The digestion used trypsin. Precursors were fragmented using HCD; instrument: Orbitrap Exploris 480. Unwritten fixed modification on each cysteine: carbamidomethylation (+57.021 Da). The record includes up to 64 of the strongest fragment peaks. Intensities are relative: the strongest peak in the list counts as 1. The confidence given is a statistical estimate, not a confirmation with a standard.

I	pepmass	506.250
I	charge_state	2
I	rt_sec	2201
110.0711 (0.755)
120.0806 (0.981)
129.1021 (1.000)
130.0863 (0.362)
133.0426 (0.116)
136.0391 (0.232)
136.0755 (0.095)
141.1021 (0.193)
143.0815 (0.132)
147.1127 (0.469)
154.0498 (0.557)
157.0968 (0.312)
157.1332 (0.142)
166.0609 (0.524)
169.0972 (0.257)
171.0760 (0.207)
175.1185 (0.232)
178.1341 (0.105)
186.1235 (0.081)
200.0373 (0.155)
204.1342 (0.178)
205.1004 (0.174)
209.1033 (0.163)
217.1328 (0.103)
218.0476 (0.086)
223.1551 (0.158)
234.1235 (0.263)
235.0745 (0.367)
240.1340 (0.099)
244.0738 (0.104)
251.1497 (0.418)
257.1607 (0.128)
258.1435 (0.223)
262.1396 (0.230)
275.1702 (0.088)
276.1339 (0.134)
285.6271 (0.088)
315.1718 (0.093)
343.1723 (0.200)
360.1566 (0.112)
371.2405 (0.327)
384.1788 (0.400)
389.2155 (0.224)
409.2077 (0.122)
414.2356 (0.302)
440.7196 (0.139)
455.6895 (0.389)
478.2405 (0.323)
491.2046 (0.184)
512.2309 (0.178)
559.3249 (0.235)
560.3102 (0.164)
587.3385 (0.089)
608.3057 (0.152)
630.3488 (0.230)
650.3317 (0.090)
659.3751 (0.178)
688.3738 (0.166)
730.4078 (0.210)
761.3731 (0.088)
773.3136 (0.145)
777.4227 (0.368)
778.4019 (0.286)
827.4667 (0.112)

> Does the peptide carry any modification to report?
Yes, oxidation on M2.

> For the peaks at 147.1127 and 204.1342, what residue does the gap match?
The observed gap, 57.0215, agrees with the residue mass of glycine (G), 57.0215.

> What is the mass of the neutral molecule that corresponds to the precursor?
Neutral mass: 1010.485 Da; formula: (m/z − 1.00728) × 2.

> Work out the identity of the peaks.
y1+ at 147.1127; y2+ at 204.1342; y4+ at 389.2155; y6+ at 559.3249; y7+ at 630.3488; y8+ at 777.4227; b2+ at 235.0745; y1-H2O+ at 129.1021; y1-NH3+ at 130.0863; y2-H2O+ at 186.1235; y3-NH3+ at 315.1718; b2-CH4SO+ at 171.0760; int. FAG at 276.1339; immonium F at 120.0806

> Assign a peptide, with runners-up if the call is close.
SM[+15.9949]FAGLGQGK
Posterior probability: 0.99
Alternative assignments: none

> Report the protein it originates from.
ATP-dependent protease ATPase subunit HslU (hslU, Q1LS58), residues 197 to 206.